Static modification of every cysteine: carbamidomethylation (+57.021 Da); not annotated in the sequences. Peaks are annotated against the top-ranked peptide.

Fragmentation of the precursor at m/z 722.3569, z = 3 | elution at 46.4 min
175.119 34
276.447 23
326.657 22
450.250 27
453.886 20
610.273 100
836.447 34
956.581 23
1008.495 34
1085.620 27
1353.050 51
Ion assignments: [(175.119, "y_1"), (450.250, "y_3"), (610.273, "y_4"), (836.447, "y_6"), (1008.495, "y_8")]
Peptide matches: {"ETLKAEELQDGDIICFQR": "90%"}
Formula: C92H149N25O33S | Monoisotopic mass: 2164.0470 Da | Precursor mass error: +0.8 ppm | Bonds covered: 5 of 17 | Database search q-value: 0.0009 | Order not fixed by the main ion series: E1-D10, G11-D12, F16-Q17

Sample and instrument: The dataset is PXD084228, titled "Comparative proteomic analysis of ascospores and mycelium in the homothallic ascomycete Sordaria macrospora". Sample species: Sordaria macrospora. Recorded for this sample: genotype: wild type; medium: SWG medium. The enzyme used for digestion was trypsin. Data were collected with HCD fragmentation on Q Exactive HF.